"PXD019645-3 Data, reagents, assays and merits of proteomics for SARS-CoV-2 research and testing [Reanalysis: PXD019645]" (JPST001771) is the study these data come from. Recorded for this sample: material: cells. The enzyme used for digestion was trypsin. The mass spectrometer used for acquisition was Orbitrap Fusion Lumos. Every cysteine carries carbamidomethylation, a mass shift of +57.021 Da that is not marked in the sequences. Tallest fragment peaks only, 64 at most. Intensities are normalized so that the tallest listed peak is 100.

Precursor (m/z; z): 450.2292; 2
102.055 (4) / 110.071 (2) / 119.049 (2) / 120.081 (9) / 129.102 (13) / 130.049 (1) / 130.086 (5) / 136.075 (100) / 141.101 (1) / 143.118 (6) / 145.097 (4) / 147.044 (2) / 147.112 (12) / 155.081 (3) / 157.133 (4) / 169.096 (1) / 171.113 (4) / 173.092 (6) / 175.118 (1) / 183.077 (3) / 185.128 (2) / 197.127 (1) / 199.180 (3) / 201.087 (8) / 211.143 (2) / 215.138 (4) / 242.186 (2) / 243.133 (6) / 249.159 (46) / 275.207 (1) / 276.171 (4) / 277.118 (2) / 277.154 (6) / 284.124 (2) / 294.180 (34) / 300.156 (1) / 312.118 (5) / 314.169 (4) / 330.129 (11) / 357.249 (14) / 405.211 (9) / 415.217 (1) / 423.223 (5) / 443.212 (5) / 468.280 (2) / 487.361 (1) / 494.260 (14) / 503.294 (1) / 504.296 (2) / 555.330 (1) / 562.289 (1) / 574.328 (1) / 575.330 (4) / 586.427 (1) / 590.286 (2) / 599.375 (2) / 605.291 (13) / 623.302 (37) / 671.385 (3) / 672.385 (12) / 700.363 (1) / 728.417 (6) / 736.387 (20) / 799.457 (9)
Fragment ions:
102.055 imm E
120.081 imm F
129.102 y(1)-18
130.086 y(1)-17
136.075 imm Y
147.112 y(1)
173.092 EA-28 internal
183.077 EA-18 internal
201.087 EA internal
215.138 LE-28 internal
243.133 LE internal
249.159 a(2)
276.171 y(2)-18
277.118 EF internal
277.154 b(2)
294.180 y(2)
312.118 EAE-18 internal
314.169 LEA internal
330.129 EAE internal
405.211 y(3)-18
423.223 y(3)
443.212 LEAE internal
494.260 y(4)
605.291 y(5)-18
623.302 y(5)
736.387 y(6)
Interpretation: YLEAEFK [99%]
Modifications: none
Molecular formula: C43H62N8O13
Theoretical neutral mass: 898.4436 Da
Share of listed intensity explained: 77%
Observed mass: 898.444 Da
Stretches of unproven order: none